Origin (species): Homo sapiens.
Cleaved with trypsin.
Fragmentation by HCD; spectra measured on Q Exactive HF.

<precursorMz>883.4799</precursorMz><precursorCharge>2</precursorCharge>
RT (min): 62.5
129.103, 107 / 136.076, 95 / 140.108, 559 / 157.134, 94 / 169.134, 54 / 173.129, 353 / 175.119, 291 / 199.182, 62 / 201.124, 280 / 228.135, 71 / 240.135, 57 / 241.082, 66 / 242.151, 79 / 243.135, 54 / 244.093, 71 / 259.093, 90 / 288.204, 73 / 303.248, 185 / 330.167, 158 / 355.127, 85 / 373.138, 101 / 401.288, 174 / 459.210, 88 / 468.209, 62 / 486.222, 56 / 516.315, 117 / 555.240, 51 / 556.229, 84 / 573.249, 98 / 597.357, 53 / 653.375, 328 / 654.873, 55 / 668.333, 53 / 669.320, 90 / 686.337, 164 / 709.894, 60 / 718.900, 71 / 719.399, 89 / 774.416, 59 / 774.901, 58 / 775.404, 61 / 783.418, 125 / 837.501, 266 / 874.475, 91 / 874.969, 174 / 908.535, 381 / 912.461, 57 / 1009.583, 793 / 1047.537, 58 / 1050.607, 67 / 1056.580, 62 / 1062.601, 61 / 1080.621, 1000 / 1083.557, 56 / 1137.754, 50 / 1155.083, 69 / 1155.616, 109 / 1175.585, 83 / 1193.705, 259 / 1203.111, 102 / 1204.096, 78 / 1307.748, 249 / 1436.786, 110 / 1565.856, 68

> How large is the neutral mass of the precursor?
From (m/z − 1.00728) × 2 we get 1764.945 Da.

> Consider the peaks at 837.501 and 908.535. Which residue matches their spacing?
A residue mass of 71.037, that of alanine (A), matches the observed gap of 71.034.

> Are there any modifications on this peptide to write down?
Yes - propionylation on K10.

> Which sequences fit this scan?
SLEENLATAK[Propionyl]HDLLR - 90%

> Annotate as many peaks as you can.
a2 173.13
y1 175.12
b2 201.12
NL internal 228.14
EE-18 internal 241.08
LE internal 243.14
EN internal 244.09
EE internal 259.09
y2 288.20
b3 330.17
EEN-18 internal 355.13
EEN internal 373.14
y3 401.29
b4 459.21
LEEN internal 486.22
y4 516.32
b5-18 555.24
b5-17 556.23
b5 573.25
y10^2 597.36
y5 653.38
b6-18 668.33
b6 686.34
y12-18^2 709.89
y12^2 718.90
y12^2 M+1 719.40
y13-18^2 774.42
y13-17^2 774.90
y13-17^2 M+1 775.40
y13^2 783.42
y6 837.50
prec-18^2 874.48
prec-17^2 874.97
y7 908.54
y8 1009.58
y9-18 1062.60
y9 1080.62
y10 1193.71
y11 1307.75
y12 1436.79